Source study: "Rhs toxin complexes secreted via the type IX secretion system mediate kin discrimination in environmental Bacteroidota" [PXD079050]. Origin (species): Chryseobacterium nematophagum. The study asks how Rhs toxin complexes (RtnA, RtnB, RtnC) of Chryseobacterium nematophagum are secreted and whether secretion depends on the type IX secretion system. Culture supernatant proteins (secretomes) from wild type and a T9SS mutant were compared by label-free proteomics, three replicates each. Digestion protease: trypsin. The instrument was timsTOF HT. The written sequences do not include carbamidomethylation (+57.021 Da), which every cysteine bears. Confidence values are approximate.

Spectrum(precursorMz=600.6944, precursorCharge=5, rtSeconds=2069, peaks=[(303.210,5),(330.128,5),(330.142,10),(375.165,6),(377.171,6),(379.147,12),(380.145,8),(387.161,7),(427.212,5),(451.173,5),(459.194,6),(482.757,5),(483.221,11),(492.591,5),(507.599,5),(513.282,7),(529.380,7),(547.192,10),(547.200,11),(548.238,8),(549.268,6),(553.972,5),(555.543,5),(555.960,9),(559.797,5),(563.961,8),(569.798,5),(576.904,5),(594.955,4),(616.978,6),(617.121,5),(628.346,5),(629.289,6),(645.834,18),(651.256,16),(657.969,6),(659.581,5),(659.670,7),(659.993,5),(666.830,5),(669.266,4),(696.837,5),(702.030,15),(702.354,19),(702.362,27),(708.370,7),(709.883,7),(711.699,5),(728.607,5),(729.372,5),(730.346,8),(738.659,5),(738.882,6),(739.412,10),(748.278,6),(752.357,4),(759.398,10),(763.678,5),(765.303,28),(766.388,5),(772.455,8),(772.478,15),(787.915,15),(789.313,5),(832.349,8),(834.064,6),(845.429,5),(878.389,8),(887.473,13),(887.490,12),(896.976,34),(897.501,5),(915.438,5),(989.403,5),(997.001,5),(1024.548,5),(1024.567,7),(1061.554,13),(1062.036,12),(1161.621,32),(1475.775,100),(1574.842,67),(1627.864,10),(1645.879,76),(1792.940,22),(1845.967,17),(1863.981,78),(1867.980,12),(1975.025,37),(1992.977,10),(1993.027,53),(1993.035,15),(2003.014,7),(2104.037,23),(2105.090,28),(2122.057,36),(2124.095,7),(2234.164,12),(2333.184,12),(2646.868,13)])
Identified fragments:
y2 +RK 303.21
y4 +II 529.38
y6 +QD 772.48
y7 +D 887.49
y8 +H 1024.55
y9 +H 1161.62
y10^2+ +E 645.83
y11^2+ +K 709.88
y12 +G 1475.78
y12^3+ 492.59
y13 +V 1574.84
y13^2+ 787.92
y14 +A 1645.88
y15 +F 1792.94
y15^2+ 896.98
y16 +A 1863.98
y17 +E 1993.03
y17^2+ 997.00
y18 +E 2122.06
y18^2+ 1061.55
y22^3+ 845.43
b3 +AFC 379.15
b6 +SGQ 651.26
b7 +N 765.30
b8 +L 878.39
y12-H2O^2+ 729.37
y14-H2O 1627.86
y16-H2O 1845.97
y17-H2O 1975.03
y18-H2O 2104.04
b7-NH3 748.28
b9-H2O 989.40
internal EEA 330.13
internal SGQN 387.16
Sequence: AFCSGQNLEEAFAVGKEHHDQDIIRK
Confidence: secure, 99%
Other candidates: none
Chemical formula: C129H199N39O42S; Calculated monoisotopic mass: 2998.4356 Da; Error: +0.0 ppm; Backbone bonds with an ion: 19 of 25; From protein: Enoyl-CoA hydratase (D1632_04580, A0A3M7LEN0); Precursor neutral mass: 2998.436 Da; Order taken from the database: A1-C3, G5-Q6, Q21-D22, R25-K26